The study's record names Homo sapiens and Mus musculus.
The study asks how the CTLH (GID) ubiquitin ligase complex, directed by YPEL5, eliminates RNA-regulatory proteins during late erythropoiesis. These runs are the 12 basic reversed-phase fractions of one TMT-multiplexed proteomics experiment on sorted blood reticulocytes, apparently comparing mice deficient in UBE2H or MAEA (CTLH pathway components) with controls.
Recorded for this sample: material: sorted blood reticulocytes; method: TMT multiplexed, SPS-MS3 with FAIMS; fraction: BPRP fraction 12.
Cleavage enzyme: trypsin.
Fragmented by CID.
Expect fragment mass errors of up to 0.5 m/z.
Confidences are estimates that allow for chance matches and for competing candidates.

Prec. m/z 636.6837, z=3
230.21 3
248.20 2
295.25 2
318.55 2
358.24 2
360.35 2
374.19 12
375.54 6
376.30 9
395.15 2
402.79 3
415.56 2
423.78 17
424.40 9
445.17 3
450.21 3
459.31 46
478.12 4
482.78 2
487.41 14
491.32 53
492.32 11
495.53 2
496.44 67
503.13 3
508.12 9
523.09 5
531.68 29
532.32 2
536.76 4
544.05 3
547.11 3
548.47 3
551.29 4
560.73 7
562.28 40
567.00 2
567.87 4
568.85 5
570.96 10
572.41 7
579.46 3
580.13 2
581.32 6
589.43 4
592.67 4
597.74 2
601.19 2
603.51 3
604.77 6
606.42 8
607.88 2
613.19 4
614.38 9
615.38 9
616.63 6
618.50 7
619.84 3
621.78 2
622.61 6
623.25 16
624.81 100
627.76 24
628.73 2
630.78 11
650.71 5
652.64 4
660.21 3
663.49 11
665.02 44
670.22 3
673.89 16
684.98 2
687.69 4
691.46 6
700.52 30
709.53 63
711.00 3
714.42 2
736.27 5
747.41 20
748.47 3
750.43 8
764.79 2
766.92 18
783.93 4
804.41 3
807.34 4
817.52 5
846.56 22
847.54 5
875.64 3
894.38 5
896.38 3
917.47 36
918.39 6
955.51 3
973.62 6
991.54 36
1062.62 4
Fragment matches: 358.24: y1-18, 374.19: b7^2, 376.30: y1, 423.78: b8^2, 459.31: b9^2, 487.41: y8-18^2, 491.32: y2, 492.32: y2 M+1, 496.44: y8^2, 508.12: b10^2, 531.68: y9^2, 551.29: b11^2, 562.28: y3, 570.96: b12-18^2, 581.32: y10^2, 614.38: b13-18^2, 623.25: b13^2, 630.78: precursor-18^3, 663.49: y4, 665.02: b14-18^2, 673.89: b14^2, 700.52: b15-18^2, 709.53: b15^2, 747.41: b7, 748.47: b7 M+1, 750.43: y5, 766.92: b16^2, 804.41: y14^2, 846.56: b8, 847.54: b8 M+1, 917.47: b9, 918.39: b9 M+1, 991.54: y8, 1062.62: y9
Putative IDs:
1. RSGVAYIVAPSGSTADK[+229.1629] [secure]
Mods: a TMT 6/10/11-plex tag on K17
Formula: C80[13C]4H139N22[15N]O27
From protein: Bifunctional purine biosynthesis protein ATIC (Atic, Q9CWJ9)
Precursor neutral mass: 1907.029 Da
Stretches of unproven order: R1-G3, V4-I7